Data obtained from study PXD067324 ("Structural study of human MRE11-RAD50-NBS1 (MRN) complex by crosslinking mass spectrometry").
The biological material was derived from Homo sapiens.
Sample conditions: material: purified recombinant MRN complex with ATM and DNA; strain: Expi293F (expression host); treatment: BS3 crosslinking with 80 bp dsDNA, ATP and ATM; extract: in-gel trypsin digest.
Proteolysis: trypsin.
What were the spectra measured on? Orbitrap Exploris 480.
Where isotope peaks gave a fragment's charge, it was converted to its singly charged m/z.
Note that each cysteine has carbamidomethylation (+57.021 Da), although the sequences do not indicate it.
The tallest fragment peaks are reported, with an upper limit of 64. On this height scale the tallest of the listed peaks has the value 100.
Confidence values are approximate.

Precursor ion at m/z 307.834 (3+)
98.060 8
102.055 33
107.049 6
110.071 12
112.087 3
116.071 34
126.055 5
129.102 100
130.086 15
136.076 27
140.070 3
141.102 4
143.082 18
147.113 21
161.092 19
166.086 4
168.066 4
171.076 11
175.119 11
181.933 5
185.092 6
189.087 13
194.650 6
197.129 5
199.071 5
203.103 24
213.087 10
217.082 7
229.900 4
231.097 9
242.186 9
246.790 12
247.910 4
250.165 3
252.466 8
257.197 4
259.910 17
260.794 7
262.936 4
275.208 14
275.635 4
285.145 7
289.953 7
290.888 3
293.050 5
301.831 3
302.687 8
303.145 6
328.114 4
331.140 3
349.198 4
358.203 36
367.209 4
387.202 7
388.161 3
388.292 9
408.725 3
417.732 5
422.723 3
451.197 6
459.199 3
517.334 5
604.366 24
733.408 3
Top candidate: STESELKK
Conf.: firm
Mods: none | Calculated monoisotopic mass: 920.4815 Da | Share of listed intensity explained: 50% | Backbone bonds with an ion: 7 of 7 | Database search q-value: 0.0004 | Protein: DNA repair protein RAD50 (RAD50, Q92878) | Organism: Homo sapiens | Observed mass: 920.480 Da | Order not fixed by the main ion series: none
Identified fragments:
98.060 8 unassigned
102.055 33 immonium E
107.049 6 unassigned
110.071 12 unassigned
112.087 3 unassigned
116.071 34 unassigned
126.055 5 unassigned
129.102 100 y_1-H2O
130.086 15 y_1-NH3
136.076 27 unassigned
140.070 3 unassigned
141.102 4 unassigned
143.082 18 unassigned
147.113 21 y_1
161.092 19 a_2
166.086 4 unassigned
168.066 4 unassigned
171.076 11 b_2-H2O
175.119 11 unassigned
181.933 5 unassigned
185.092 6 unassigned
189.087 13 b_2
194.650 6 y_3^2
197.129 5 unassigned
199.071 5 unassigned
203.103 24 unassigned
213.087 10 unassigned
217.082 7 unassigned
229.900 4 unassigned
231.097 9 unassigned
242.186 9 unassigned
246.790 12 unassigned
247.910 4 unassigned
250.165 3 y_4-H2O^2
252.466 8 unassigned
257.197 4 y_2-H2O
259.910 17 unassigned
260.794 7 unassigned
262.936 4 unassigned
275.208 14 y_2
275.635 4 unassigned
285.145 7 unassigned
289.953 7 unassigned
290.888 3 unassigned
293.050 5 unassigned
301.831 3 parent-H2O^3
302.687 8 y_5^2
303.145 6 unassigned
328.114 4 unassigned
331.140 3 unassigned
349.198 4 unassigned
358.203 36 y_6-H2O^2
367.209 4 y_6^2
387.202 7 unassigned
388.161 3 unassigned
388.292 9 y_3
408.725 3 y_7-H2O^2
417.732 5 y_7^2
422.723 3 unassigned
451.197 6 unassigned
459.199 3 unassigned
517.334 5 y_4
604.366 24 y_5
733.408 3 y_6